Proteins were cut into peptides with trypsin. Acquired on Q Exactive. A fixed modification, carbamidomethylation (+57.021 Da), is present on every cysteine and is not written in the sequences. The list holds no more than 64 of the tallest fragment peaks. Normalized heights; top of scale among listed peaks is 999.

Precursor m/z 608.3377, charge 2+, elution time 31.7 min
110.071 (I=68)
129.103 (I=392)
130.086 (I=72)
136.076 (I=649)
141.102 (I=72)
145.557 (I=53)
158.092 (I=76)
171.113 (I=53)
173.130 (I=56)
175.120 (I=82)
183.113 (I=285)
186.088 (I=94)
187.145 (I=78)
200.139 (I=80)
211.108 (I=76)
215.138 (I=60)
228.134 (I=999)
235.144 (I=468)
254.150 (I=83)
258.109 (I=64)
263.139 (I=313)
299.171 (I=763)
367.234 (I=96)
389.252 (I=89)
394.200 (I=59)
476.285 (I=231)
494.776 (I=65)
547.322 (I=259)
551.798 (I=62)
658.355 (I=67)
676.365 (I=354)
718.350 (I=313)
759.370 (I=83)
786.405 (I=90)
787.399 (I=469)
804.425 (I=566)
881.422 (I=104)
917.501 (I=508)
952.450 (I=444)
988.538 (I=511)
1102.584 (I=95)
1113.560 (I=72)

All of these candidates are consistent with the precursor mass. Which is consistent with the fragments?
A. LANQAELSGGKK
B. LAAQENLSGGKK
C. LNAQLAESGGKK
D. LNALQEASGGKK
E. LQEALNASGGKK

Answer: D

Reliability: 0.99
Ions assigned:
228.134: b2
299.171: b3
804.425: y8
988.538: y10
917.501: y9
787.399: y8-NH3
129.103: y1-H2O
676.365: y7
547.322: y6
476.285: y5
1102.584: y11
186.088: NA internal
786.405: y8-H2O
389.252: y4
200.139: a2
158.092: NA-CO internal
211.108: b2-NH3
130.086: y1-NH3
658.355: y7-H2O
494.776: y10^2
258.109: QE internal
551.798: y11^2
394.200: y8-NH3^2